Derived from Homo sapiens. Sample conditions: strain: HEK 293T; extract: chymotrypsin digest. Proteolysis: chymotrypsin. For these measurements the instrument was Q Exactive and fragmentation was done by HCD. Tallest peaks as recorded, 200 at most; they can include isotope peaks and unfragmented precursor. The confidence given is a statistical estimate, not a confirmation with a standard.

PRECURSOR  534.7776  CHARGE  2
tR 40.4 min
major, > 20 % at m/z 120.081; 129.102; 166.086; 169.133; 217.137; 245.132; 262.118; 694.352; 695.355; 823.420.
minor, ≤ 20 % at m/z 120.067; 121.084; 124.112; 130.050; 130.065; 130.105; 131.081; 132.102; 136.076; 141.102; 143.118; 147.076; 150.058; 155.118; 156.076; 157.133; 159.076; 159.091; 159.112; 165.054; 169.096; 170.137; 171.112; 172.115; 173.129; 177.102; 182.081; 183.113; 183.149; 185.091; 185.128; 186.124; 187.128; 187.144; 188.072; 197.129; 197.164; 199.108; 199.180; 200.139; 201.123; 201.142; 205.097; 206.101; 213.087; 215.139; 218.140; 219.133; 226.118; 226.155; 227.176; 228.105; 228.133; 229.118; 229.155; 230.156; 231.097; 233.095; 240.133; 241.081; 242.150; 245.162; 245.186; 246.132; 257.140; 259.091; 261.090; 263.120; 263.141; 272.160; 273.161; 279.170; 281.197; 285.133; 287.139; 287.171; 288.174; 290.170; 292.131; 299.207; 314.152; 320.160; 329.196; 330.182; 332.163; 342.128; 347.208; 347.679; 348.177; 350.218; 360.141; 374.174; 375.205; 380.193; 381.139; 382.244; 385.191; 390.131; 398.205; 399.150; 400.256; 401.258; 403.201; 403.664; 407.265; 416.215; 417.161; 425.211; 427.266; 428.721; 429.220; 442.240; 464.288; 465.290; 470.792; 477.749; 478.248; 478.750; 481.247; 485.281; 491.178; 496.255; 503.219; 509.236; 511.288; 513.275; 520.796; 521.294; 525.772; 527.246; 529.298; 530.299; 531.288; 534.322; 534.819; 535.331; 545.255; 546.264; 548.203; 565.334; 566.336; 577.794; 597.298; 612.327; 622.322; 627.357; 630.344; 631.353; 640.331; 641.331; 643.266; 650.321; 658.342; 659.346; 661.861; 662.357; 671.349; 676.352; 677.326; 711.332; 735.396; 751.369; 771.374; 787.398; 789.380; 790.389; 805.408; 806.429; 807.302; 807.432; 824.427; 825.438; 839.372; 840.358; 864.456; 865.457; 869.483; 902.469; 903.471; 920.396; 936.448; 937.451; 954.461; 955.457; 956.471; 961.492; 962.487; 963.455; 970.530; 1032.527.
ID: GFGLPTSRAY (prob. 99%)
Mass error: +0.6 ppm
Matched intensity: 29%
Protein's organism: Homo sapiens
Neutral mass: 1067.541 Da
Residues whose order the peaks leave open: G1-F2, S7-A9
Marked peaks:
694.352: y6
262.118: b3
120.081: imm F
695.355: y6 isotope
205.097: b2
177.102: a2
347.679: y6 2+
347.208: a4
864.456: y8
136.076: imm Y
597.298: y5
182.081: y1
496.255: y4
865.457: y8 isotope
677.326: y6-NH3
348.177: y6 2+ isotope
513.275: internal PTSRA
121.084: imm F isotope
263.120: b3 isotope
525.772: precursor-H2O 2+
442.240: internal PTSR
375.205: b4
206.101: b2 isotope